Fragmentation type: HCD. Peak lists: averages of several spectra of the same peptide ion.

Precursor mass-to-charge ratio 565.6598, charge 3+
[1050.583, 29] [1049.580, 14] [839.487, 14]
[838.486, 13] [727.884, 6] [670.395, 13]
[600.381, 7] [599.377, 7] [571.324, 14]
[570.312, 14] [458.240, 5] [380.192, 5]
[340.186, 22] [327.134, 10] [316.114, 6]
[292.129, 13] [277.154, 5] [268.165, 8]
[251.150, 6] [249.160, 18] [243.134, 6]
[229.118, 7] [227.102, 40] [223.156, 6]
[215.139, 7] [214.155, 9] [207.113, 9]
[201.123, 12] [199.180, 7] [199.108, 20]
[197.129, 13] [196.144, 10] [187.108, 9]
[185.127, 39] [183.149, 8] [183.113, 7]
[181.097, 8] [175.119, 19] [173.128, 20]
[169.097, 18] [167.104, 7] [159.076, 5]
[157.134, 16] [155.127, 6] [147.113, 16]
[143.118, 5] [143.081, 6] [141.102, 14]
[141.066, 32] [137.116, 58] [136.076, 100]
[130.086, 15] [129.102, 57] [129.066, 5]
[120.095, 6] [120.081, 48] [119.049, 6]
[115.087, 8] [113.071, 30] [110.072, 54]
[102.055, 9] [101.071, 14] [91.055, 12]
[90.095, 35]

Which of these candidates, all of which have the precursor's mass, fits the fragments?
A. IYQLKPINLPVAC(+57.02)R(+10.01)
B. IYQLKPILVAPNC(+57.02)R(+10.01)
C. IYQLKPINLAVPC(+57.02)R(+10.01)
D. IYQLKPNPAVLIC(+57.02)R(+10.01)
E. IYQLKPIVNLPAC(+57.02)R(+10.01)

Answer D: IYQLKPNPAVLIC(+57.02)R(+10.01). Matched b and y ions by option: 3 for A, 3 for B, 3 for C, 7 for D and 3 for E.

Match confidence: 0.99
Identified fragments:
| m/z | ion |
|---|---|
| 185.13 | y1 |
| 458.24 | y3 |
| 571.32 | y4 |
| 670.40 | y5 |
| 838.49 | y7 |
| 1049.58 | y9 |
| 277.15 | b2 |
| 839.49 | b7-H2O |
| 249.16 | a2 |
| 268.17 | int PAV |
| 380.19 | int PNPA |
| 101.07 | Q immonium |
| 136.08 | Y immonium |